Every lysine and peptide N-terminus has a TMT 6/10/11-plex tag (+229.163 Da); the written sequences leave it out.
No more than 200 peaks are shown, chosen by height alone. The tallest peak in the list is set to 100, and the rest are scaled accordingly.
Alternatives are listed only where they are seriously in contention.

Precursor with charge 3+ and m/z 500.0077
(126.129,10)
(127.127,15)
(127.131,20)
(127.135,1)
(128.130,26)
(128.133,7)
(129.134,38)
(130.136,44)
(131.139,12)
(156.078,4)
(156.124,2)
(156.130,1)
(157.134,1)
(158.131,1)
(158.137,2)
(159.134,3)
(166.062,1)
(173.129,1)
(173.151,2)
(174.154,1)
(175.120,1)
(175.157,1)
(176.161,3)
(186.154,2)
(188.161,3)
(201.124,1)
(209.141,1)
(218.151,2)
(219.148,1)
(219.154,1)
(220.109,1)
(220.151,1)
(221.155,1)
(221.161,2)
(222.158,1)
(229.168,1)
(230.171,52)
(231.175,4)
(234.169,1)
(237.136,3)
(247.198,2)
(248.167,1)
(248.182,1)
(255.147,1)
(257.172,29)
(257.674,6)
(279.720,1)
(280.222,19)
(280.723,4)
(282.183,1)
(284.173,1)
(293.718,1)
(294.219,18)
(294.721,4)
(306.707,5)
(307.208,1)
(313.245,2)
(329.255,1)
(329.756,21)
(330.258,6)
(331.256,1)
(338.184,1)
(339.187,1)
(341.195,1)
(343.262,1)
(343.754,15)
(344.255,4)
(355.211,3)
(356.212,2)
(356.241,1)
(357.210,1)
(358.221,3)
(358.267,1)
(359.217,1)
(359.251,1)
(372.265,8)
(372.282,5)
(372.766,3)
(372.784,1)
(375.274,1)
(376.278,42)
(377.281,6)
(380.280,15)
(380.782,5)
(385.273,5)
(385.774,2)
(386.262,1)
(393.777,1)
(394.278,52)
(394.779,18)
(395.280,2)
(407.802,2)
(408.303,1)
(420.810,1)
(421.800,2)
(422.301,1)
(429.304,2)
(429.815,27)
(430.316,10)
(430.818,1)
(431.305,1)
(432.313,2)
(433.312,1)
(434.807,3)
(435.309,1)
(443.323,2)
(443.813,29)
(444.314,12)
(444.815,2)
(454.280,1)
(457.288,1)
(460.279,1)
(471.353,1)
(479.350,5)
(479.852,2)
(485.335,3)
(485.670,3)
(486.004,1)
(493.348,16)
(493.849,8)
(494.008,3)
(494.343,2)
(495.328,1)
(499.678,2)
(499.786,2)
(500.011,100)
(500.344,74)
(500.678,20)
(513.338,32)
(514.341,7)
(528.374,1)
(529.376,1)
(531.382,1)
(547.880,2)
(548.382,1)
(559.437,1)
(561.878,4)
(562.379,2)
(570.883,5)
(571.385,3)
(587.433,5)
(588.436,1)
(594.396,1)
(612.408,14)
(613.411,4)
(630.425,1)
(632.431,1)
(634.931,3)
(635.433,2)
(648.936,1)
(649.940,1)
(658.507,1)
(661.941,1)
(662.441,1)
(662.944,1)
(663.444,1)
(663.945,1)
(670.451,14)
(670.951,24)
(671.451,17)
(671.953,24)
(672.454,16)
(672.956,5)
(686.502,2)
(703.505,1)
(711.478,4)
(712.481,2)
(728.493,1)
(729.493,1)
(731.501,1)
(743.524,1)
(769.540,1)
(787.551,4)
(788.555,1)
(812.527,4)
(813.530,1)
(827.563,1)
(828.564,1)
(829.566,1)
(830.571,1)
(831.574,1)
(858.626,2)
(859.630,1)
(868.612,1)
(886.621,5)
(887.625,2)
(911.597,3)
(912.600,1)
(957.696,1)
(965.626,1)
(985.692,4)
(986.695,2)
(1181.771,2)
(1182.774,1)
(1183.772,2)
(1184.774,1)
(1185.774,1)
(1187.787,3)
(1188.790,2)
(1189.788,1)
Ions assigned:
| m/z | ion |
|---|---|
| 376.28 | y1 +K |
| 513.34 | y2 +H |
| 257.17 | y2^2 |
| 612.41 | y3 +V |
| 306.71 | y3^2 |
| 711.48 | y4 +V |
| 356.24 | y4^2 |
| 812.53 | y5 +T |
| 911.60 | y6 +V |
| 587.43 | b1 +K |
| 294.22 | b1^2 |
| 686.50 | b2 +V |
| 343.75 | b2^2 |
| 787.55 | b3 +T |
| 394.28 | b3^2 |
| 886.62 | b4 +V |
| 443.81 | b4^2 |
| 985.69 | b5 +V |
| 493.35 | b5^2 |
| 561.88 | b6^2 +H |
| 358.27 | y1-H2O |
| 359.25 | y1-NH3 |
| 495.33 | y2-H2O |
| 594.40 | y3-H2O |
| 769.54 | b3-H2O |
| 385.27 | b3-H2O^2 |
| 868.61 | b4-H2O |
| 434.81 | b4-H2O^2 |
| 559.44 | a1 |
| 658.51 | a2 |
| 858.63 | a4 |
| 957.70 | a5 |
| 494.01 | p-H2O^3 |
| 500.01 | p^3 |
| 173.13 | int VT-CO |
| 201.12 | int VT |
| 209.14 | int VH-CO |
| 237.14 | int VH |
| 230.17 | whole tag |
| 126.13 | reporter |
| 127.13 | reporter |
| 127.13 | reporter |
| 127.14 | reporter |
| 128.13 | reporter |
| 128.13 | reporter |
| 129.13 | reporter |
| 130.14 | reporter |
| 131.14 | reporter |
| 231.18 | whole tag iso1 |
| 257.67 | y2^2 iso1 |
| 294.72 | b1^2 iso1 |
| 307.21 | y3^2 iso1 |
| 344.26 | b2^2 iso1 |
| 377.28 | y1 iso1 |
| 385.77 | b3-H2O^2 iso1 |
| 394.78 | b3^2 iso1 |
| 395.28 | b3^2 iso2 |
| 435.31 | b4-H2O^2 iso1 |
| 444.31 | b4^2 iso1 |
| 444.82 | b4^2 iso2 |
| 493.85 | b5^2 iso1 |
| 494.34 | p-H2O^3 iso1 |
| 500.34 | p^3 iso1 |
| 500.68 | p^3 iso2 |
| 514.34 | y2 iso1 |
| 562.38 | b6^2 iso1 |
| 588.44 | b1 iso1 |
| 613.41 | y3 iso1 |
| 712.48 | y4 iso1 |
| 788.56 | b3 iso1 |
| 813.53 | y5 iso1 |
| 859.63 | a4 iso1 |
| 887.63 | b4 iso1 |
| 912.60 | y6 iso1 |
| 986.70 | b5 iso1 |
Likeliest peptide: KVTVVHK
Probability: 99%
Modifications: only the fixed ones
Elemental formula: C61[13C]12H127N14[15N]3O15
Precursor error: +0.1 ppm
Explained intensity: 69%
Backbone bonds with an ion: 6 of 6
Protein match: Probable isocitrate dehydrogenase [NAD] subunit alpha, mitochondrial (Idh3a, Q9VWH4)
Organism: Drosophila melanogaster

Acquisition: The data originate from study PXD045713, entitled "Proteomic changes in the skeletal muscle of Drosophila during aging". The material is from Drosophila melanogaster. Recorded for this sample: run type: fraction series; strain: w1118; material: thorax (skeletal muscle), male; mixed conditions: age 1 week and 8 weeks; fraction: 13. Proteolysis: trypsin. Spectra were recorded on Orbitrap Fusion using HCD fragmentation.